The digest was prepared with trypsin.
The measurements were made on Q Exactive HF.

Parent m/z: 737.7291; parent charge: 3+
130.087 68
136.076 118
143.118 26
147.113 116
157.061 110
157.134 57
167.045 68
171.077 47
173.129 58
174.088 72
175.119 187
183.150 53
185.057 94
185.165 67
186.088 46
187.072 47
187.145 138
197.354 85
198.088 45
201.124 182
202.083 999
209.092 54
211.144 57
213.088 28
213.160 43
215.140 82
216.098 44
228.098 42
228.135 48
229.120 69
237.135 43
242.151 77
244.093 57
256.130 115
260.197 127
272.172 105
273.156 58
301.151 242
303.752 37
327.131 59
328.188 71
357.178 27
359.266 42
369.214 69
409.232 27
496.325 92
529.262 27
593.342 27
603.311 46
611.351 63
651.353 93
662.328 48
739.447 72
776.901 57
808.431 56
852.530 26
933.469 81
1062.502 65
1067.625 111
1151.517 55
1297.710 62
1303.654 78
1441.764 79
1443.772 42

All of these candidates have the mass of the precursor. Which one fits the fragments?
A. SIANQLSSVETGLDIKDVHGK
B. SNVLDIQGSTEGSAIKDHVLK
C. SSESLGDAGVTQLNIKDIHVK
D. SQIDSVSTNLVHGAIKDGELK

SNVLDIQGSTEGSAIKDHVLK, labeled B. Totals of matched b and y ions: 2 for A, 13 for B, 5 for C and 3 for D.

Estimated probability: 99%
Interpreted peaks:
130.09: y1-NH3
147.11: y1
174.09: a2
185.06: b2-NH3
185.17: int. VL-CO
186.09: int. QG
187.07: int. EG
198.09: int. GSA-H2O
201.12: int. LD-CO
202.08: b2
213.16: int. VL
216.10: int. GSA
229.12: int. LD
237.14: int. HV
242.15: int. IQ
260.20: y2
273.16: a3
301.15: b3
328.19: int. VLD
357.18: int. DIQ
359.27: y3
496.33: y4
529.26: b5
593.34: y5-H2O
611.35: y5
739.45: y6
776.90: y15-NH3 2+
852.53: y7
1067.63: y10
1297.71: y12
1441.76: y14